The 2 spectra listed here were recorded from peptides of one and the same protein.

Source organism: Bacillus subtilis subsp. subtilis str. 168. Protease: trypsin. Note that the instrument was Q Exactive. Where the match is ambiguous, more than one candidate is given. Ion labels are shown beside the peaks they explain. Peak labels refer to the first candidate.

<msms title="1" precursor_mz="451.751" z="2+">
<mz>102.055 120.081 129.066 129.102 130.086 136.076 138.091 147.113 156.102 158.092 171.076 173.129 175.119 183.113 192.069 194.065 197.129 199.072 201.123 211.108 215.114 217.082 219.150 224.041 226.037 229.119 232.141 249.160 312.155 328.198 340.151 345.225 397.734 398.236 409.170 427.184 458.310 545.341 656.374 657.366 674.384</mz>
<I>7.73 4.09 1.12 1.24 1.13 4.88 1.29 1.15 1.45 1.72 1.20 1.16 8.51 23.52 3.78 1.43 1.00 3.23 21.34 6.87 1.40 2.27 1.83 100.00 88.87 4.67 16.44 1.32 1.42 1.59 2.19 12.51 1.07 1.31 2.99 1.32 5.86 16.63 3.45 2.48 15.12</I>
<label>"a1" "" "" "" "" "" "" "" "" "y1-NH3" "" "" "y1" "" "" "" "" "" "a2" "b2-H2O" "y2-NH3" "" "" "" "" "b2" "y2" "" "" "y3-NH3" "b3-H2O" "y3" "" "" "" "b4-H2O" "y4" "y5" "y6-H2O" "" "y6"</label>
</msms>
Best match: EVESLIGR
Estimated confidence: 0.99
Alternatives: none in contention

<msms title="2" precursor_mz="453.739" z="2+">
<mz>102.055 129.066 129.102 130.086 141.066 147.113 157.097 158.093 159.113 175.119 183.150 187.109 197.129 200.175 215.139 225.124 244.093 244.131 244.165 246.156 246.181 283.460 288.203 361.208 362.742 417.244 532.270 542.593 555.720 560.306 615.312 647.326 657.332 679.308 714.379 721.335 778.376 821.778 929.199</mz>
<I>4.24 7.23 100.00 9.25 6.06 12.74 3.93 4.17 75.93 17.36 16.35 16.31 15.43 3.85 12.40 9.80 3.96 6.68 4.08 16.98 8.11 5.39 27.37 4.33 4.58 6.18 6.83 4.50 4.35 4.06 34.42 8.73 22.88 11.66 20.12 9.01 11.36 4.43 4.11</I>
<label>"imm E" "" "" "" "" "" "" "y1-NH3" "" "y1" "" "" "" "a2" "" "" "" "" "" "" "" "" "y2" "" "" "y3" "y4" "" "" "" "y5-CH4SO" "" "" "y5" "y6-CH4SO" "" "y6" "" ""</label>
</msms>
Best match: KVM[+15.9949]DEIR
Estimated confidence: 0.99
Alternatives: none in contention

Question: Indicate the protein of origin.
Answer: Negative regulator of genetic competence ClpC/MecB (clpC, P37571).

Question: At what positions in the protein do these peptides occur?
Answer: EVESLIGR (63-70), KVMDEIR (263-269).

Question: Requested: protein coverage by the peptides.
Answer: 2% of the sequence (15 out of 810 residues).